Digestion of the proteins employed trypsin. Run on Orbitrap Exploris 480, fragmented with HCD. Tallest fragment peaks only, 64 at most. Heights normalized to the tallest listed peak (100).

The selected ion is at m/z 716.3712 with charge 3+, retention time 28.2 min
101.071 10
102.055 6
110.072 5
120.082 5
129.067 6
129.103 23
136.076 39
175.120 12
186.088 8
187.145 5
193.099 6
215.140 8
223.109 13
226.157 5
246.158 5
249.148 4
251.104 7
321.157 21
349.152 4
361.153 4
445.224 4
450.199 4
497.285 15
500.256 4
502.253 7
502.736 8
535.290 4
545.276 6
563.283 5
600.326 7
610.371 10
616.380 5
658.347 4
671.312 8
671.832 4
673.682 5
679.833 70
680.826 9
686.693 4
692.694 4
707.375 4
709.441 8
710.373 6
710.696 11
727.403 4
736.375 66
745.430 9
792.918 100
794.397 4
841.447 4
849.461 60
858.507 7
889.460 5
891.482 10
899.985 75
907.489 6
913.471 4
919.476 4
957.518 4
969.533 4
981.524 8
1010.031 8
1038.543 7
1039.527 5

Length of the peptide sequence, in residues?
Length: 18 residues.

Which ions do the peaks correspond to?
a2 at 101.071; imm(E) at 102.055; b2 at 129.067; imm(Y) at 136.076; y1 at 175.120; b3 at 186.088; internal TL-CO at 187.145; internal TL at 215.140; internal PK at 226.157; a4 at 321.157; b4 at 349.152; y6^2+ at 445.224; b5 at 450.199; y7^2+ at 502.736; a6 at 535.290; b6-H2O at 545.276; b6 at 563.283; y10-NH3^2+ at 671.312; y10^2+ at 679.833; y17^3+ at 692.694; parent-H2O^3+ at 710.373; parent-NH3^3+ at 710.696; y11^2+ at 736.375; y12^2+ at 792.918; y13^2+ at 849.461; y14-NH3^2+ at 891.482; y14^2+ at 899.985; y15^2+ at 981.524; y16^2+ at 1010.031; y17^2+ at 1038.543

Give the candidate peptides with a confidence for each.
* AGGYTLLLPKEDRYYMTR | 99%